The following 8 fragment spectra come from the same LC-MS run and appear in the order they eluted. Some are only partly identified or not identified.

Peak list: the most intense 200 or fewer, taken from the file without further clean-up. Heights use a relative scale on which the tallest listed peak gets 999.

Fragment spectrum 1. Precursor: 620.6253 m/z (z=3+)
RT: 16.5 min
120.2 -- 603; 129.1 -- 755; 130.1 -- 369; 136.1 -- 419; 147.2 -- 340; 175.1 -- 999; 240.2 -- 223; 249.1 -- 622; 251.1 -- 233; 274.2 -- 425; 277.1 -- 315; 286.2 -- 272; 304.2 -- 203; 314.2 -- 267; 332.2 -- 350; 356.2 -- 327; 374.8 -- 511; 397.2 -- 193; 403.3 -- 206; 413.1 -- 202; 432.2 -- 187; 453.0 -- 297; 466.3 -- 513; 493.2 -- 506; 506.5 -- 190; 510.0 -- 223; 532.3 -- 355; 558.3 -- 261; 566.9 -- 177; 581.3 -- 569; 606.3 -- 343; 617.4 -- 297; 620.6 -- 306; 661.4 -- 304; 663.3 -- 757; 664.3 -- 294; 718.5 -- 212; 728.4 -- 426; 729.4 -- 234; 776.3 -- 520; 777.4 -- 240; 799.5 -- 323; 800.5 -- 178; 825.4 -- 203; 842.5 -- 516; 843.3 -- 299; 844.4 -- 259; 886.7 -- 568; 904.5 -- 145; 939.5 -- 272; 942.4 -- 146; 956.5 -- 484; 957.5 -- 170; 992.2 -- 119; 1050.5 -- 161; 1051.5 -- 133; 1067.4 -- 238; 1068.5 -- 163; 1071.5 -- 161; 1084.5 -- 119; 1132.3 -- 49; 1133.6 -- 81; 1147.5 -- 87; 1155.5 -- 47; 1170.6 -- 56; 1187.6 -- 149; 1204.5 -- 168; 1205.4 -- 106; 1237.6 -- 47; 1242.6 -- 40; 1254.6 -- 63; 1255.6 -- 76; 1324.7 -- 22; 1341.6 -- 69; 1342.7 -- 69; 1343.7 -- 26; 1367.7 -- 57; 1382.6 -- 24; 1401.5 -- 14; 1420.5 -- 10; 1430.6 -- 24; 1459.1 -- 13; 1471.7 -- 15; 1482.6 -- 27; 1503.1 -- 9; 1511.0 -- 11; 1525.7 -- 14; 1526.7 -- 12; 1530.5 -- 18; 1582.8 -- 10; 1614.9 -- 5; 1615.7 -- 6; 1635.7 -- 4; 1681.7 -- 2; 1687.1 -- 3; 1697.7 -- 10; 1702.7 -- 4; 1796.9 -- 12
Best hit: DCHHLGIQNNFDYKR 90%
Fragment matches:
y1 175.1
b6 663.3
imm F 120.2
y4 581.3
b7 776.3
y6 842.5
y3 466.3
b4 493.2
y7 956.5
y5 728.4
imm Y 136.1
b6++ 332.2
b5 606.3
b3 356.2
b8++ 453.0
b6 13C 664.3
y7-NH3 939.5
y2-NH3 286.2
b7 13C 777.4
y5 13C 729.4
b9++ 510.0
y6-NH3 825.4
b10++ 566.9
y7 13C 957.5
b8 904.5
y8 1084.5
y10 1254.6
y11 1367.7
b10 1132.3
y10-NH3 1237.6

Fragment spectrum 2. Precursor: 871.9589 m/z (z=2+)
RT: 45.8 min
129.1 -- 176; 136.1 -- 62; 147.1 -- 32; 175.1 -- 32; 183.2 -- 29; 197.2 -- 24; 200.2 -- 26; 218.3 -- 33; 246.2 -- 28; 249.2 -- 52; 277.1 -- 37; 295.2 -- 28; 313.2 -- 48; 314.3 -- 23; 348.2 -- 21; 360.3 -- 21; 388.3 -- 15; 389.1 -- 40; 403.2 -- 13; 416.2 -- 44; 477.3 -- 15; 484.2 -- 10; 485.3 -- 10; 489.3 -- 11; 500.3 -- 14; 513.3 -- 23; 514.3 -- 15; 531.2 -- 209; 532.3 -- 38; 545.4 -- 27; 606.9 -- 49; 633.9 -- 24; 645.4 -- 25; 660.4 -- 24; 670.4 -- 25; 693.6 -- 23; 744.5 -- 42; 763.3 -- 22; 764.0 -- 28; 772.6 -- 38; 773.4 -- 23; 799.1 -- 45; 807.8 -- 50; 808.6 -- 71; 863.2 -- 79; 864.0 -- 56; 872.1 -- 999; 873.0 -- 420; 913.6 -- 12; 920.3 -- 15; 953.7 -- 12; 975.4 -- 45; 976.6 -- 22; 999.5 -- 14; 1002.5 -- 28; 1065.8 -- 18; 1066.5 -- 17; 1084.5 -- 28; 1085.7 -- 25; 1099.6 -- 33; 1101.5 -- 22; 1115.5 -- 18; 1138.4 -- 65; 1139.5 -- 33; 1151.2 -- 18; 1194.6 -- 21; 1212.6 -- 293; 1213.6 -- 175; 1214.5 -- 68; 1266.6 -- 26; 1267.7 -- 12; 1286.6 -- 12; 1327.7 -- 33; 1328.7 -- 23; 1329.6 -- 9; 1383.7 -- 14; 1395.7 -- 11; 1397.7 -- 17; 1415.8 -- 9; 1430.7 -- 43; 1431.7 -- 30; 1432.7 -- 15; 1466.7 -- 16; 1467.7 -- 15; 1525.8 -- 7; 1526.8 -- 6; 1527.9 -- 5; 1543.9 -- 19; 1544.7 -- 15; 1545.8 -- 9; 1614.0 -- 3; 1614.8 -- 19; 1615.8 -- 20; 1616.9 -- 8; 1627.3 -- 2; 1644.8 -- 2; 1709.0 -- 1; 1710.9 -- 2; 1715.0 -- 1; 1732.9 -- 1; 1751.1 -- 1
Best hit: KALCDPLEEVREAAAK 90%
Fragment matches:
y11 1212.6
b5 531.2
y1-H2O 129.1
y11 13C 1213.6
p-H2O++ 863.2
y11++ 606.9
b3 313.2
b4 416.2
y13 1430.7
y7 744.5
b5 13C 532.3
y14++ 772.6
y2 218.3
y12 1327.7
y1 147.1
y13 13C 1431.7
b2-NH3 183.2
b3-H2O 295.2
y9 1002.5
b2 200.2
y6 645.4
y12 13C 1328.7
b5-H2O 513.3
y4 360.3
y11-H2O 1194.6
y15 13C 1615.8
y15 1614.8
y14 1543.9
y10 1115.5
y14 13C 1544.7
a4 388.3
b9++ 500.3
b12 1383.7
b9 999.5
y5 489.3

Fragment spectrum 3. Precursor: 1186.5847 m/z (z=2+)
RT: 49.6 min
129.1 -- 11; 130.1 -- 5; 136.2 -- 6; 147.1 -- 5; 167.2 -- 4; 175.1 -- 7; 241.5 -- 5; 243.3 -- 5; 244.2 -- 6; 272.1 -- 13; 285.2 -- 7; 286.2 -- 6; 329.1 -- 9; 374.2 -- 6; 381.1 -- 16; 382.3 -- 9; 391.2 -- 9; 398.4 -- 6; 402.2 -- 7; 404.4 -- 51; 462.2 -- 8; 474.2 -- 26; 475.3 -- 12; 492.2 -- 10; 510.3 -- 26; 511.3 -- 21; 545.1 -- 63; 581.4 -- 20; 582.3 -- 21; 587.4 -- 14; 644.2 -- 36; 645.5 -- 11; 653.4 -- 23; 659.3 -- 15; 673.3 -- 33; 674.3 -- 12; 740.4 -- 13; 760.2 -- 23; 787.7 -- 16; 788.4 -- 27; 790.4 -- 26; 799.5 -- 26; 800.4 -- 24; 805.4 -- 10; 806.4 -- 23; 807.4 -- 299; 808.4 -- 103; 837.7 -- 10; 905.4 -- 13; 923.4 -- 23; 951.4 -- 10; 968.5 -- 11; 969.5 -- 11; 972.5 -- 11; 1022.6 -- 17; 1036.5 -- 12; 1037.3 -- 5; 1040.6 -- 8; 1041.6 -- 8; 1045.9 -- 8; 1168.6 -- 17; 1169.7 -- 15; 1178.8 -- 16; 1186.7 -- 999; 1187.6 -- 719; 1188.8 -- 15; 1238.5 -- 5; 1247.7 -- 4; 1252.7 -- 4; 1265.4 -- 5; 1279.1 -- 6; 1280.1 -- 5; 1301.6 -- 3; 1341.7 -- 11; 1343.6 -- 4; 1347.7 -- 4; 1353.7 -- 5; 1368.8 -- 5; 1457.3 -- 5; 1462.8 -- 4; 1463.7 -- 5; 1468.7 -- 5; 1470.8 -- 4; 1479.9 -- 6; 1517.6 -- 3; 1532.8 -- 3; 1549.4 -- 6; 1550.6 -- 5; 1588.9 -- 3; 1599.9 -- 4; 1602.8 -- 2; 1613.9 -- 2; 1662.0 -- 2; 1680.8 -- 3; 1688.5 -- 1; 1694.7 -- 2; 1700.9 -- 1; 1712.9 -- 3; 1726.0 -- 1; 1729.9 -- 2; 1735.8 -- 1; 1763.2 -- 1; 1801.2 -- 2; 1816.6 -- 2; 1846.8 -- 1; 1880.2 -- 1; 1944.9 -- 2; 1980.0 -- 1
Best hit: not identified

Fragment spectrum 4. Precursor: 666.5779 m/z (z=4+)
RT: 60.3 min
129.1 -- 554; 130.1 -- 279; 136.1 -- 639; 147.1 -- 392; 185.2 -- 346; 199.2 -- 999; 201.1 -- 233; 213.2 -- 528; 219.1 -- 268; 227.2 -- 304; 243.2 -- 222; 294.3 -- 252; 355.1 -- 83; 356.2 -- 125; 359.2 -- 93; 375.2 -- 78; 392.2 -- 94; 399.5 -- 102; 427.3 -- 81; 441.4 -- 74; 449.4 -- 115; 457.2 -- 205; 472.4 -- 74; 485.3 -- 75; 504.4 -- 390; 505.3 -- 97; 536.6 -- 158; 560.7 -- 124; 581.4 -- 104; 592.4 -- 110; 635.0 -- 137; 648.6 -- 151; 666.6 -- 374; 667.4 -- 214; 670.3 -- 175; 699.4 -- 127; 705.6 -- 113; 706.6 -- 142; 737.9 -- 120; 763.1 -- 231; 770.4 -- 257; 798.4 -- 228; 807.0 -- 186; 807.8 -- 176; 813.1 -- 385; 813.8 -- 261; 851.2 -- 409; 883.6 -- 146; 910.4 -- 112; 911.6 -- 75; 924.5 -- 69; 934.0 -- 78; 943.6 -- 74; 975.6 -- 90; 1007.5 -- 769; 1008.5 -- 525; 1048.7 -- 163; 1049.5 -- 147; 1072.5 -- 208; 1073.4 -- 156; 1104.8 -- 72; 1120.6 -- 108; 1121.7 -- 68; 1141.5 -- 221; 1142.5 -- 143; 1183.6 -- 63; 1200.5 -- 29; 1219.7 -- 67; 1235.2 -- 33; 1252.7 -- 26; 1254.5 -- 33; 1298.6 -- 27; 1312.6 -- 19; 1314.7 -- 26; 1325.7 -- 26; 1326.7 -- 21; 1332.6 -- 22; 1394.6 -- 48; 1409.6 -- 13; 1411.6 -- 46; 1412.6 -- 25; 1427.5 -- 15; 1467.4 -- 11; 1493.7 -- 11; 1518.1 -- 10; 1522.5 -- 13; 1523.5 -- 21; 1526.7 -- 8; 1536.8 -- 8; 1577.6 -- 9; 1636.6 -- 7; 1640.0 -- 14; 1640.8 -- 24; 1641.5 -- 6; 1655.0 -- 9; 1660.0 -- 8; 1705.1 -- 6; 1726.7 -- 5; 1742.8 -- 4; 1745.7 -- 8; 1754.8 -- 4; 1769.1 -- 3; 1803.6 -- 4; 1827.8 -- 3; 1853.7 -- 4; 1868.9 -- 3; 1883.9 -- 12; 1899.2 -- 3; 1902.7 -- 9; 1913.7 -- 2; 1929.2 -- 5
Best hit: not identified

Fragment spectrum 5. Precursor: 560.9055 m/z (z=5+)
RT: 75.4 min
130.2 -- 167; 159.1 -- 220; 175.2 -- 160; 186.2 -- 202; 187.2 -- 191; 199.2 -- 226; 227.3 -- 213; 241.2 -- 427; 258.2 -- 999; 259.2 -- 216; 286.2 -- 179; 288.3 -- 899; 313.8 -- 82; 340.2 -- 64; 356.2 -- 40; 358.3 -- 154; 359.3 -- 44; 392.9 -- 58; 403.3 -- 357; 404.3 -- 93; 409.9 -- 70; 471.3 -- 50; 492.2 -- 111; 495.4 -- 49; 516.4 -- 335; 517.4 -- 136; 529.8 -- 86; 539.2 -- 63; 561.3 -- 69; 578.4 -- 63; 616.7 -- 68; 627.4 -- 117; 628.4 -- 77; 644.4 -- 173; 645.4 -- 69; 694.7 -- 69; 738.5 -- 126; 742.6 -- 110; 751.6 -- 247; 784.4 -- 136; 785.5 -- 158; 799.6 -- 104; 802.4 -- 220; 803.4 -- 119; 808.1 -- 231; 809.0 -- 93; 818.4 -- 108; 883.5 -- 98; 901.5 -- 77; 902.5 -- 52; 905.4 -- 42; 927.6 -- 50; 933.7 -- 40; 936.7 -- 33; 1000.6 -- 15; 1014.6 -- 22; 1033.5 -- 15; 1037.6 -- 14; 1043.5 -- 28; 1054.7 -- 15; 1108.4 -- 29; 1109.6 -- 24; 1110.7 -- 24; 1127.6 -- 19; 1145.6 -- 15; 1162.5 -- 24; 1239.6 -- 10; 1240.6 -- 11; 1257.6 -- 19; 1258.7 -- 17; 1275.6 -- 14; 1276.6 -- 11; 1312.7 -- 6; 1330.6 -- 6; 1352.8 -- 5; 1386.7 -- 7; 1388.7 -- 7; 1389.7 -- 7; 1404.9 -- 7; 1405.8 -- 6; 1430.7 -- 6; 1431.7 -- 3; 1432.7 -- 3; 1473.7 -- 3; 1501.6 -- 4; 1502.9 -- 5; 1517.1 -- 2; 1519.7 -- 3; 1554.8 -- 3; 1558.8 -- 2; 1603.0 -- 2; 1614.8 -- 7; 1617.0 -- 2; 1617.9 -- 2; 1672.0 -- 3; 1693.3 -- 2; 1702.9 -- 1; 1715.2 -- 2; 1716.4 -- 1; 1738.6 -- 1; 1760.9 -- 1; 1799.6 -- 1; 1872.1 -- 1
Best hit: WVPEITHHCPKTPFLLVGTQIDLR 90%
Fragment matches:
a2 258.2
y2 288.3
y3 403.3
y4 516.4
imm W 159.1
y7 802.4
b2 286.2
y5 644.4
y1 175.2
y7-NH3 785.5
y4 13C 517.4
y7-H2O 784.4
y7 13C 803.4
y5-NH3 627.4
y8-H2O 883.5
y3 13C 404.3
y8 901.5
y5 13C 645.4
y8 13C 902.5
y10-NH3 1110.7
y9 1014.6

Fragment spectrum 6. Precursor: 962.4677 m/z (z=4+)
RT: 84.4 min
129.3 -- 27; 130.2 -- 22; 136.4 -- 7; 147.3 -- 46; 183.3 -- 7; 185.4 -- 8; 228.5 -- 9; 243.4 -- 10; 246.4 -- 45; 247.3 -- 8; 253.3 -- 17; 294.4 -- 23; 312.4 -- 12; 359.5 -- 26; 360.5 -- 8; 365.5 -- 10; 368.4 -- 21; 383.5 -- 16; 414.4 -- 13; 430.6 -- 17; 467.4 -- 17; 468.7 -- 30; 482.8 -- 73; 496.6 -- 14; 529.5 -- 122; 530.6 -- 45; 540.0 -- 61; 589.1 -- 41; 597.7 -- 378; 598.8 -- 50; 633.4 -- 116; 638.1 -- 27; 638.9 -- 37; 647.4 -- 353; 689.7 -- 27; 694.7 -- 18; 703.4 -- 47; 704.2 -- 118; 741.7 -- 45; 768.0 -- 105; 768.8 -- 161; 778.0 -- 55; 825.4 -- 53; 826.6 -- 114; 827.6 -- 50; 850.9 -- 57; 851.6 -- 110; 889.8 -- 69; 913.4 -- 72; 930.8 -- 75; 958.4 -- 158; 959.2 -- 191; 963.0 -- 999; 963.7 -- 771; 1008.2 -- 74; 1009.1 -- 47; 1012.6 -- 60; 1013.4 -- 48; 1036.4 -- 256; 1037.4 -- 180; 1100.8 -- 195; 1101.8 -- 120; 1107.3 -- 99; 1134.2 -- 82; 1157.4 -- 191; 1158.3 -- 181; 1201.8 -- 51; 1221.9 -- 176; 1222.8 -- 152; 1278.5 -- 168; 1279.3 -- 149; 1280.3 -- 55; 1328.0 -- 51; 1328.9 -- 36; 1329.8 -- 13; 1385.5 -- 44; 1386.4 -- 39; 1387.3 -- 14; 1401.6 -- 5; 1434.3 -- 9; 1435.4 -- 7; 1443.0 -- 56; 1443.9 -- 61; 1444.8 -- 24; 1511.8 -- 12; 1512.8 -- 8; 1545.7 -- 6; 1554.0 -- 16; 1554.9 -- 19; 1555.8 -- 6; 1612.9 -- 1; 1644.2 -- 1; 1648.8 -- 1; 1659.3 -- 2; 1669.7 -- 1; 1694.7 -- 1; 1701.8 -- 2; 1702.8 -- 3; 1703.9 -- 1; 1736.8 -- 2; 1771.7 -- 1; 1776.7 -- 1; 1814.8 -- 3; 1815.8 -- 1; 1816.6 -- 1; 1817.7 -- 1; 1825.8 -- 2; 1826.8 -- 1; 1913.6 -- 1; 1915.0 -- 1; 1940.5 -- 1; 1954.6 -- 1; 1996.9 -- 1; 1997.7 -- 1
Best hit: EQRDPTVHDDVLELEMDELNRHECMAPLTALVK 90%
Fragment matches:
b10++ 597.7
y18++ or b26+++ 1036.4
y19++ 1100.8
y20++ 1157.4
y21++ 1221.9
y22++ 1278.5
p-H2O++++ 958.4
b4 529.5
b7 826.6
b13++ 768.0
y29+++ 1107.3
y26+++ 1008.2
y16++ 913.4
b24-H2O++ 1443.9
b9++ 540.0
y25++ 1443.0
b7 13C 827.6
b12++ 703.4
y1 147.3
y7 741.7
b4 13C 530.6
y2 246.4
y24++ 1385.5
y1-H2O 129.3
y3 359.5
y4 430.6
b26++ 1554.0
b3 414.4
y3 13C 360.5

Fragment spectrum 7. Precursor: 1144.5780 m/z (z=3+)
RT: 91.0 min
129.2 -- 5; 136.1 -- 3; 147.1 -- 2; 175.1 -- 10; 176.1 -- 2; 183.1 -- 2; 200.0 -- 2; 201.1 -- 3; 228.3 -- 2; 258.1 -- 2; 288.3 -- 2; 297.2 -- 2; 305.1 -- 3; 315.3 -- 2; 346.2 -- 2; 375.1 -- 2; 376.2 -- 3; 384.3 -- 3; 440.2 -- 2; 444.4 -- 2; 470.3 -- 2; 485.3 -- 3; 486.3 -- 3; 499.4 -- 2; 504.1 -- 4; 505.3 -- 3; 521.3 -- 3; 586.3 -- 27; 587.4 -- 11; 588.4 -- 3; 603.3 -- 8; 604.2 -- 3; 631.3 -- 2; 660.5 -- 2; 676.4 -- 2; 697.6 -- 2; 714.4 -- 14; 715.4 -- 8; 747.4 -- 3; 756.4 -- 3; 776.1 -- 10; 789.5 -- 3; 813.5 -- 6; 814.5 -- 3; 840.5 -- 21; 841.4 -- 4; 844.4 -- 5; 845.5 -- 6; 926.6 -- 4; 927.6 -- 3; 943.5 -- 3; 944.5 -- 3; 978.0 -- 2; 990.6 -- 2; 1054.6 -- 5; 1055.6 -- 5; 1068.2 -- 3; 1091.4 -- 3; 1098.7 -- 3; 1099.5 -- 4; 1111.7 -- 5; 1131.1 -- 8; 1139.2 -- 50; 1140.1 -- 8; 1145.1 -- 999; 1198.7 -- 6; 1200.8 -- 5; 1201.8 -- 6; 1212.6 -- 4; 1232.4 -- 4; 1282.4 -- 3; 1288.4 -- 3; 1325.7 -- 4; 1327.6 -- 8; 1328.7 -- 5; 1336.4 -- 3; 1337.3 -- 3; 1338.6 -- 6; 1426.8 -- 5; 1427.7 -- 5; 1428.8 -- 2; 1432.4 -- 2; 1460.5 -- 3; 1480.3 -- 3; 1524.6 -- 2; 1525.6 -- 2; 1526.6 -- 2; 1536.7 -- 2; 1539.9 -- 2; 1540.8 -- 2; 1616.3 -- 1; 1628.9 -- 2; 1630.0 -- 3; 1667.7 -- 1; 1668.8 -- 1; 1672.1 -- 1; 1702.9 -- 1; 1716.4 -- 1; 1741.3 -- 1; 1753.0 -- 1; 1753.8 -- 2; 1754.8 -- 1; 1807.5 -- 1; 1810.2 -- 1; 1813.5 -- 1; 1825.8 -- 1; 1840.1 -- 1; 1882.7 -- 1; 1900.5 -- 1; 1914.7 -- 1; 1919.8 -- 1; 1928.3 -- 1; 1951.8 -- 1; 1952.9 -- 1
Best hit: NIRENEITGALLPCLDESRFENLGVSSLGER 90%
Fragment matches:
y15++ 840.5
y1 175.1
y14++ 776.1
y25++ 1338.6
b10 1098.7
b3 384.3
y27++ 1460.5
b6 756.4
y24++ 1282.4
y7 747.4
a2 200.0
b2 228.3
b16 1753.0

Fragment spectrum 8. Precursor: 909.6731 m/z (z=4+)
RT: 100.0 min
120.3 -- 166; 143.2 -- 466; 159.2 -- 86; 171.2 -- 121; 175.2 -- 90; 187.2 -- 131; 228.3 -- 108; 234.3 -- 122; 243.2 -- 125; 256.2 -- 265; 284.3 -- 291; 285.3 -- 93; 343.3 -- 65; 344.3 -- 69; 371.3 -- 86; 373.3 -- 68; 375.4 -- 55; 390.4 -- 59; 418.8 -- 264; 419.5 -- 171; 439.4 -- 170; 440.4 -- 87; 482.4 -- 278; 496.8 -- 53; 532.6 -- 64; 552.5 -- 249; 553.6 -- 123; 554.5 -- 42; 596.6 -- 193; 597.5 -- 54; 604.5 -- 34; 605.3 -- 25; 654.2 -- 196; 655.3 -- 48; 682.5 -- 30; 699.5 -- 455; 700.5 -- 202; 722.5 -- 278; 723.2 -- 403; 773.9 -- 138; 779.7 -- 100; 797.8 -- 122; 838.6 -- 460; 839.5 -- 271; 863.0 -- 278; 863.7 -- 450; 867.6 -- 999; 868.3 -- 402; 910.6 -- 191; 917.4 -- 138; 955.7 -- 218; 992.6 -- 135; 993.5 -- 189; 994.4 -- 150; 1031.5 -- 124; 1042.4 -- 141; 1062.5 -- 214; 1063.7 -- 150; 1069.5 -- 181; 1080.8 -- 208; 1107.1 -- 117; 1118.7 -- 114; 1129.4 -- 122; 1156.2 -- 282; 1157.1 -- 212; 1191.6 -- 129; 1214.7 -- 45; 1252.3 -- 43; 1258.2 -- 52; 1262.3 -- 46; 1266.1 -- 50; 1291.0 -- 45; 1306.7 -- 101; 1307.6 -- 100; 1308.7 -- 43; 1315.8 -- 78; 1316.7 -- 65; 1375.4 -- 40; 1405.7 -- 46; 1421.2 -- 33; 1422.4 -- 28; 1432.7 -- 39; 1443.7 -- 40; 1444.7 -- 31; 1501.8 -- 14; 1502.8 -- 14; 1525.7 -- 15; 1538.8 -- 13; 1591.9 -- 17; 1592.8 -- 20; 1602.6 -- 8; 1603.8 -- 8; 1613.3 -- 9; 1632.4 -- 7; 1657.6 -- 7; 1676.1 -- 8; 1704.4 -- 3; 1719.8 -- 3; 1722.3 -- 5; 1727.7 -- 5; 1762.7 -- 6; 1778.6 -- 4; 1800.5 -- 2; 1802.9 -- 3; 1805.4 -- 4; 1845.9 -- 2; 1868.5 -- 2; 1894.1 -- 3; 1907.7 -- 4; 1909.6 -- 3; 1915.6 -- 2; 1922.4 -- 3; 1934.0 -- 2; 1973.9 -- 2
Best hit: unassigned

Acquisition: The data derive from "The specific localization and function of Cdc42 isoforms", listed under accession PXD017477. Sample organism: Homo sapiens. Recorded for this sample: strain: HEK; material: cell lysate; extract: GFP-Trap immunoprecipitation, on-bead trypsin/LysC digest; time: 2 days after transfection. Proteolysis was carried out with trypsin. MS instrument: Orbitrap Fusion | fragmentation: HCD. Low-resolution MS/MS; allow 0.5 m/z on fragment masses.